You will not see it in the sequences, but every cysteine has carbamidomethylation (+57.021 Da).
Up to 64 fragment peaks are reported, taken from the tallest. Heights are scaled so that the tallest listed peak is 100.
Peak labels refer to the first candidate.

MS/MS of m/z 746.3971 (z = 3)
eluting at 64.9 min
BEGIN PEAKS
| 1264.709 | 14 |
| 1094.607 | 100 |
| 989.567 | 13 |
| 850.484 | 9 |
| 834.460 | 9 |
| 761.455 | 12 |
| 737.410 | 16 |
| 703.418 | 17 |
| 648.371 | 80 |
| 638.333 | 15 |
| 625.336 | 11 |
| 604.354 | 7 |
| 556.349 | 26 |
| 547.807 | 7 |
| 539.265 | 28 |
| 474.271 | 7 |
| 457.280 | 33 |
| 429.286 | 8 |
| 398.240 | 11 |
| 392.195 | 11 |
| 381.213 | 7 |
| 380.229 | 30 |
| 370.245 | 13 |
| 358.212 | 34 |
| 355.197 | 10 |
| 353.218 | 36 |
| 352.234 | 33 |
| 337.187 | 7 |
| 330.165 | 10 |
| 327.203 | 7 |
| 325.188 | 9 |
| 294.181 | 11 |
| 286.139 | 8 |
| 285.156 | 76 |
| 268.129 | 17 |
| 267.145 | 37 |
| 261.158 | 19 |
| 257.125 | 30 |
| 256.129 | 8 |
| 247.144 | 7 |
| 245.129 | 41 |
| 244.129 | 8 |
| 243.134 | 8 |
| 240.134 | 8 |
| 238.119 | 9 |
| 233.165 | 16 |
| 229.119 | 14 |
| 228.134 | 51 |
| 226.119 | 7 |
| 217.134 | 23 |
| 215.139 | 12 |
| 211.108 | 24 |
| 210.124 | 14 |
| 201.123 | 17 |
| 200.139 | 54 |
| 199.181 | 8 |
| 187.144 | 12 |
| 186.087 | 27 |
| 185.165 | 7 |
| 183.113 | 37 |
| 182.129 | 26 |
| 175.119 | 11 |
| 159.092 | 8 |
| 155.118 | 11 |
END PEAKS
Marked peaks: y2 at 294.181, y6 at 648.371, y7 at 761.455, y9 at 989.567, b2 at 186.087, b3 at 257.125
Match: ANALSFSEDVTLDLIPGTVFK
Assignment confidence: 0.90
Runners-up: n/a
PTMs: none | Formula: C102H161N23O33 | Matched intensity: 13% | Bonds covered: 6 of 20 | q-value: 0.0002 | Species: Aliivibrio salmonicida | Residues the ladder does not order: A1-N2, L4-L12, D13-L14, P16-V19, F20-K21

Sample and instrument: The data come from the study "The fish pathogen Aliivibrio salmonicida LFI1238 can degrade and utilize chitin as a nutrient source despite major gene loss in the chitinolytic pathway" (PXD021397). Source species: Aliivibrio salmonicida LFI1238. The sample: strain: LFI1238; medium: minimal medium with 1% beta-chitin as sole carbon source; time: mid-exponential phase. Cleaved with trypsin. The instrument in this experiment was Q Exactive; ions were fragmented by HCD.